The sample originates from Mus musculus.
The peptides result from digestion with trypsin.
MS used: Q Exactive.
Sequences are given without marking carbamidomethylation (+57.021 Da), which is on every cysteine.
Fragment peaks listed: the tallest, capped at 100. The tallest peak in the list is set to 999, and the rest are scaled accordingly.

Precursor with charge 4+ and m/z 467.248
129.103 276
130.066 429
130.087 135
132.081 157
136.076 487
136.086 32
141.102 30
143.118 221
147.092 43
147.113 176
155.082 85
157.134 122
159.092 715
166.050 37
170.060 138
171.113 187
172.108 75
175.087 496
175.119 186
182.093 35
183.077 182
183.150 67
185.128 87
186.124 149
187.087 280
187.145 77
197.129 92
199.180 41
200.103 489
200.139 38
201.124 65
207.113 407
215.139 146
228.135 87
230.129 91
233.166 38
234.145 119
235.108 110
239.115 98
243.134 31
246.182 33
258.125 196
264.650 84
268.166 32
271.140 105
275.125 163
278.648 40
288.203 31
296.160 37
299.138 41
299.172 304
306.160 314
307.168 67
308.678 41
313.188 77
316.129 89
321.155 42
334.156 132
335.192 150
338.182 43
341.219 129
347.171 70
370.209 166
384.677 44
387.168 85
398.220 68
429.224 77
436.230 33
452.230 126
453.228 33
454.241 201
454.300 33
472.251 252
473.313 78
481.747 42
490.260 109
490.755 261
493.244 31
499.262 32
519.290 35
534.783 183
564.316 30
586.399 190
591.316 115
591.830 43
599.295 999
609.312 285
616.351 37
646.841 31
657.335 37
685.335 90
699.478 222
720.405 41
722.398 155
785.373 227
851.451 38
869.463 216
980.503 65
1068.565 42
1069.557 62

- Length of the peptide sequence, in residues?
  16 residues.

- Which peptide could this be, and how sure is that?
  VAQAWELAQFIHHTSK
Match probability: 99%
Could also be: nothing close

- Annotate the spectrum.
  y3-H2O(2+) = 159.092 | b3 = 299.172 | y5 = 609.312 | y1-H2O = 129.103 | y8-NH3(2+) = 490.755 | y4 = 472.251 | a2 = 143.118 | b8 = 869.463 | y4-H2O = 454.241 | b2 = 171.113 | y9(2+) = 534.783 | y1 = 147.113 | b4 = 370.209 | y6 = 722.398 | y3 = 335.192 | y1-NH3 = 130.087 | y2 = 234.145 | y8-H2O(2+) = 490.260 | internal AQA = 271.140 | b6 = 685.335 | internal AWE = 387.168 | internal LAQ = 313.188 | internal AQF = 347.171 | internal FIH = 398.220 | y9 = 1068.565 | b8-H2O = 851.451 | a6 = 657.335 | y8(2+) = 499.262 | y11-H2O(2+) = 646.841

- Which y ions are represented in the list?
  y1, y2, y3, y4, y5, y6, y8 and y9.

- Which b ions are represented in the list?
  b2, b3, b4, b6 and b8.